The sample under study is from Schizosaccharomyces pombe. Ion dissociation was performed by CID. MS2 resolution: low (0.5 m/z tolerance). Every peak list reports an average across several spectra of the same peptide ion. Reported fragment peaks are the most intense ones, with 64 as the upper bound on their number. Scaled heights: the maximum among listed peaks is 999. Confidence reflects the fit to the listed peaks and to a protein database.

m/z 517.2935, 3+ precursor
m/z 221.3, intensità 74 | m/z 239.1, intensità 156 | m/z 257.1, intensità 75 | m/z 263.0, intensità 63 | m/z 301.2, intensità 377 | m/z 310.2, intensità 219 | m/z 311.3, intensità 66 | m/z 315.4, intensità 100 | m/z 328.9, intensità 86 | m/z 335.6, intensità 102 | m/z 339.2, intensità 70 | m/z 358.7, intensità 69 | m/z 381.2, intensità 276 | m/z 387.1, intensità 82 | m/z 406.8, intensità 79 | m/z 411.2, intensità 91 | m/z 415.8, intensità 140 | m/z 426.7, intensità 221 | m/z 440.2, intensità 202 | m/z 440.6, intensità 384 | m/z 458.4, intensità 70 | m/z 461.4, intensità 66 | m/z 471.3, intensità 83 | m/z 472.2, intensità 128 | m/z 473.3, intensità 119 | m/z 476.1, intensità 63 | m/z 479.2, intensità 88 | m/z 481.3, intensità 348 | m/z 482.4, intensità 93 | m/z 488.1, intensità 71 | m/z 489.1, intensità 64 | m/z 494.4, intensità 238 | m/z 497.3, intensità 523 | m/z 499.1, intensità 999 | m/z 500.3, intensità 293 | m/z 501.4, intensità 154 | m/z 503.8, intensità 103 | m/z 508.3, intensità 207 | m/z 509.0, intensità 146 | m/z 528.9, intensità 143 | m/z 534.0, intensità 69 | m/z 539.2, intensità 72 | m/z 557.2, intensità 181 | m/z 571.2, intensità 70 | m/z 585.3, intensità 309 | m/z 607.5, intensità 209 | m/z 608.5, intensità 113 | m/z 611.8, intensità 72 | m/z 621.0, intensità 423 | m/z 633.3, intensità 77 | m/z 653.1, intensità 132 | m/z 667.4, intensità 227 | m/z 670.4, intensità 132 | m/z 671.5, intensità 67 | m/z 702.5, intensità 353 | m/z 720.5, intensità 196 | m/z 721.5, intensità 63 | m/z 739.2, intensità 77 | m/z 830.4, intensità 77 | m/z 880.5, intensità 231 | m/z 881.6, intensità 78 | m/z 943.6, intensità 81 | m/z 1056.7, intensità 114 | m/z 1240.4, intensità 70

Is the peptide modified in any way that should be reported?
Yes, the peptide has carbamidomethylation on C7.

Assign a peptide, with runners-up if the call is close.
QSLEVIC[Carbamidomethyl]LLLAYK
Confidence: 0.99

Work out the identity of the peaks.
310.2 y2
381.2 y3
494.4 y4
607.5 y5
720.5 y6
880.5 y7
440.6 y7++
497.3 y8++
458.4 b4
557.2 b5
670.4 b6
335.6 b6++
830.4 b7
415.8 b7++
943.6 b8
472.2 b8++
1056.7 b9
528.9 b9++
585.3 b10++
621.0 b11++
702.5 b12++
440.2 b4-H2O
406.8 b7-H2O++
301.2 a3
671.5 b6 iso1
721.5 y6 iso1
881.6 y7 iso1